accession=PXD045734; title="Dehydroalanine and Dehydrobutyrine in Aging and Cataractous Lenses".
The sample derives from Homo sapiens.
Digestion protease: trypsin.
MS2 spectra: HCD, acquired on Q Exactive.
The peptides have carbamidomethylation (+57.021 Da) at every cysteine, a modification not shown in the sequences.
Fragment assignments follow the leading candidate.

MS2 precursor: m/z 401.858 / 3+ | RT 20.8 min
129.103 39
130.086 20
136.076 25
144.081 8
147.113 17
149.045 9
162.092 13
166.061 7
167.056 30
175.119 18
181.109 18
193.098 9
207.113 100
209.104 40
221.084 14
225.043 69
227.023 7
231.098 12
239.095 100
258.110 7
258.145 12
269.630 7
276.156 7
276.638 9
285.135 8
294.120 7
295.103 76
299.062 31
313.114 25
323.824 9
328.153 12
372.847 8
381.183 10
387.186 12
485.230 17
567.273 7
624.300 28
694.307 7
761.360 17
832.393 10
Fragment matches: 147.113 -> y(1)+, 276.156 -> y(2)+, 567.273 -> y(4)+, 624.300 -> y(5)+, 761.360 -> y(6)+, 381.183 -> y(6)++, 832.393 -> y(7)+, 485.230 -> y(8)++, 323.824 -> y(8)+++, 372.847 -> y(9)+++, 129.103 -> y(1)-H2O+, 130.086 -> y(1)-NH3+, 258.145 -> y(2)-H2O+, 387.186 -> y(3)-NH3+, 207.113 -> a(2)+, 136.076 -> Imm-Y
Possible identities:
  SFHAHGYQEK [99%]
Molecular formula: C54H74N16O16; Bond coverage: 8 of 9; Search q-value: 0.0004; Protein: Beta-crystallin B2 (CRYBB2, P43320); Position in protein: 131-140; Organism: Homo sapiens; Order not fixed by the main ion series: Y7-Q8